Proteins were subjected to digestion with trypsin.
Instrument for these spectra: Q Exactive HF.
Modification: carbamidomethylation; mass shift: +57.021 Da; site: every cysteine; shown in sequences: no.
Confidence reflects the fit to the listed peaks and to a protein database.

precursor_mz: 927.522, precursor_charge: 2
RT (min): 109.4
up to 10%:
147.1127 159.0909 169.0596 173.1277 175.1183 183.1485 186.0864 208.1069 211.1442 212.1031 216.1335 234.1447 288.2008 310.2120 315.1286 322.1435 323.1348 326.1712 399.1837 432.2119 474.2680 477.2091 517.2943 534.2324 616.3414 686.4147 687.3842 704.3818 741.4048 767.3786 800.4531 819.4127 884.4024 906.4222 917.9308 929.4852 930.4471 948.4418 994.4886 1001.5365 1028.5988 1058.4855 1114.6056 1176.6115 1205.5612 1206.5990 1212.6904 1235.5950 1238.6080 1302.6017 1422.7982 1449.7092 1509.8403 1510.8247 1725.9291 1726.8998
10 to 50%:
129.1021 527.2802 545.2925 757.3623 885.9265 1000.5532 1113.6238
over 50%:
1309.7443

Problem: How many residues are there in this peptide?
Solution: Its length is 17 residues.

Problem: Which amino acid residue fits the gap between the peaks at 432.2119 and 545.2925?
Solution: Subtraction gives 113.0806, which matches the residue mass of leucine or isoleucine (L/I) (113.0841).

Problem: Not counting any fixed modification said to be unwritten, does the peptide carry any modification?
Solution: No modification to report.

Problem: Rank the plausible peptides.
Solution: KSESLPVLAELAAQEIR (99%)

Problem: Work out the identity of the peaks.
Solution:
- 175.1183: y1
- 183.1485: int. LP-CO
- 211.1442: int. LP
- 216.1335: b2
- 288.2008: y2
- 310.2120: int. LPV
- 432.2119: b4
- 517.2943: a5
- 527.2802: b5-H2O
- 545.2925: b5
- 616.3414: y5
- 687.3842: y6
- 741.4048: b7
- 800.4531: y7
- 1000.5532: y9
- 1113.6238: y10
- 1212.6904: y11
- 1309.7443: b13
- 1509.8403: y14
- 1725.9291: y16

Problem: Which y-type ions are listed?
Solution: y1, y2, y5, y6, y7, y9, y10, y11, y14 and y16.

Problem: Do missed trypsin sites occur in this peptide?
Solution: Count: 1. Location: after K1.

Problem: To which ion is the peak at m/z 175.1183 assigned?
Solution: Peak m/z 175.1183 -> y1: the last residue (R), charge 1+.